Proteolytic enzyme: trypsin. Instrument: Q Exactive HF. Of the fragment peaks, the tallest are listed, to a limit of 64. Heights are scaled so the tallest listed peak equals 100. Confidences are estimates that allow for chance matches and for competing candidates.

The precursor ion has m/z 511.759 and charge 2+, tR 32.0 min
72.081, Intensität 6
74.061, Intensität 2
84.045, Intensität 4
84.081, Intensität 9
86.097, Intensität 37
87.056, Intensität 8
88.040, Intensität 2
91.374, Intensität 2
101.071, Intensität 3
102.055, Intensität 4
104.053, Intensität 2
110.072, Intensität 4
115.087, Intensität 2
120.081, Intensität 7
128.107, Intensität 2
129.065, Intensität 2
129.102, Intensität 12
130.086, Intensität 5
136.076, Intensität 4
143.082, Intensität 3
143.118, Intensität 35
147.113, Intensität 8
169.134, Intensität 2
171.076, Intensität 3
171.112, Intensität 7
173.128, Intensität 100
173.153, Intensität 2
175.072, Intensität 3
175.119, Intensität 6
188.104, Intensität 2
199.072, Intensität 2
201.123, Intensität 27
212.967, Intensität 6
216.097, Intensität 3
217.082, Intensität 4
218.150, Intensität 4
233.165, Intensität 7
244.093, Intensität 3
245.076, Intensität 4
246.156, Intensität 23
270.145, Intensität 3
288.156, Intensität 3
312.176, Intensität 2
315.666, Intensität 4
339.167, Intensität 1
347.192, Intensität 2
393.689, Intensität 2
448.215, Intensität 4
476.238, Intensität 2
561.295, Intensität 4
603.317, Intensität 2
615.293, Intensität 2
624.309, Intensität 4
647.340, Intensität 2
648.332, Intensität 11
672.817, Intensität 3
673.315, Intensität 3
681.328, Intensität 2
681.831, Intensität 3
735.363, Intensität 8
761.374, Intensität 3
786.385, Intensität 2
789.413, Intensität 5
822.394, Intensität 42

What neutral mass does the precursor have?
Evaluating 2 × (m/z − 1.00728) gives 1021.503 Da.

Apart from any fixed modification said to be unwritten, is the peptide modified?
No, there is none to report.

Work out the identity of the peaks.
173.128 = a(2) | 822.394 = y(8) | 86.097 = L/I immonium | 201.123 = b(2) | 246.156 = y(2) | 648.332 = y(6) | 735.363 = y(7) | 175.119 = y(1) | 448.215 = y(4) | 561.295 = y(5) | 315.666 = y(6)-H2O++ | 288.156 = b(3) | 175.072 = internal SS | 270.145 = b(3)-H2O | 88.040 = D immonium

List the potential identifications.
SISSSLSDAR - 99%

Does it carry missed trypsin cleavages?
No.

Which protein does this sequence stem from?
SEC24 homolog B, COPII coat complex component (SEC24B, E1BPR4), residues 1222 to 1231.

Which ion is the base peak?
The ion a(2) accounts for m/z 173.128: the first 2 residues (SI), charge 1+, minus CO.

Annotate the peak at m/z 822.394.
m/z 822.394 is due to y(8), that is, the last 8 residues (SSSLSDAR), charge 1+.